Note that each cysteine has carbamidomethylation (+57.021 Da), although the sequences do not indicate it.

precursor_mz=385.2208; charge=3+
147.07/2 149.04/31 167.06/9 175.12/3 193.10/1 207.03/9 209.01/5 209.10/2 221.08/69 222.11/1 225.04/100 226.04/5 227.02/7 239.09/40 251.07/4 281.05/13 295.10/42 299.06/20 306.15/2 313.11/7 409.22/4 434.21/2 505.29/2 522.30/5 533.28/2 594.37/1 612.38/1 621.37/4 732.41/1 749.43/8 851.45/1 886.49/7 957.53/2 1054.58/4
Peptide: VPAHQVLFSR [0.90]
Molecular formula: C53H84N16O13; Precursor mass error: +0.2 ppm; Bonds covered: 8 of 9; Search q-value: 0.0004; Organism: Homo sapiens; Observed mass: 1152.641 Da; Residues whose order the peaks leave open: F8-S9
Assignments: 175.12: y1, 409.22: y3, 505.29: a5, 522.30: y4, 533.28: b5, 621.37: y5, 732.41: y6-NH3, 749.43: y6, 886.49: y7, 957.53: y8, 1054.58: y9

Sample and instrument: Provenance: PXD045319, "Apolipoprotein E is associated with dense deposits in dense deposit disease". Sampled organism(s): Homo sapiens. Conditions of this sample: material: laser-microdissected glomeruli (FFPE kidney biopsy); clinical group: C3 glomerulonephritis. Proteins were proteolysed with trypsin.